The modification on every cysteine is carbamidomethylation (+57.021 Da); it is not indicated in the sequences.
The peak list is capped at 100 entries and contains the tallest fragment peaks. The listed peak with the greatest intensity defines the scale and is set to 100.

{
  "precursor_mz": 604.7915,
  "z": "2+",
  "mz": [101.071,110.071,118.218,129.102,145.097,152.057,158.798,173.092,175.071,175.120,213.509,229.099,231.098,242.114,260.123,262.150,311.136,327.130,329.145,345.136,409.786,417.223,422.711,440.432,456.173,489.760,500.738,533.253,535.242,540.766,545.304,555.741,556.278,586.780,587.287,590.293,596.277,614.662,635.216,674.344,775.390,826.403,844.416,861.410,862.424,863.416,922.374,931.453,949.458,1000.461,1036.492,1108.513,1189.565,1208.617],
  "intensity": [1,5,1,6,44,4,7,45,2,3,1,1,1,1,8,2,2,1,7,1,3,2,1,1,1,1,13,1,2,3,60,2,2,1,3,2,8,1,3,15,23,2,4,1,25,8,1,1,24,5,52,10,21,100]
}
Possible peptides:
1) TASSSTEPSVSR: near certain
Chemical formula: C47H81N15O22 | Precursor error: +0.3 ppm | Intensity explained: 60% | Backbone bonds with an ion: 8 of 11 | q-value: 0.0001 | Source protein: Oxysterol-binding protein-related protein 6 (OSBPL6, Q9BZF3) | Location: 42-53
Assigned peaks: 145.10 = a2 | 173.09 = b2 | 175.07 = internal SS | 175.12 = y1 | 231.10 = internal TE | 242.11 = b3-H2O | 260.12 = b3 | 262.15 = y2 | 329.15 = b4-H2O | 422.71 = y8-H2O^2 | 535.24 = b6 | 545.30 = y5 | 596.28 = precursor-NH3^2 | 674.34 = y6 | 775.39 = y7 | 844.42 = y8-H2O | 862.42 = y8 | 931.45 = y9-H2O | 949.46 = y9 | 1036.49 = y10

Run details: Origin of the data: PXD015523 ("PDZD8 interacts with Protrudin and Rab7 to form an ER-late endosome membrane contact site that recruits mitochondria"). Species of origin: Homo sapiens. Sample conditions: strain: HCT116; material: cells; treatment: DSP crosslinking; extract: immunoprecipitation, on-bead tryptic digest. Digestion enzyme: trypsin. Spectrometer: Q Exactive Plus. Fragment m/z values are singly charged equivalents where a charge could be assigned, and as recorded otherwise.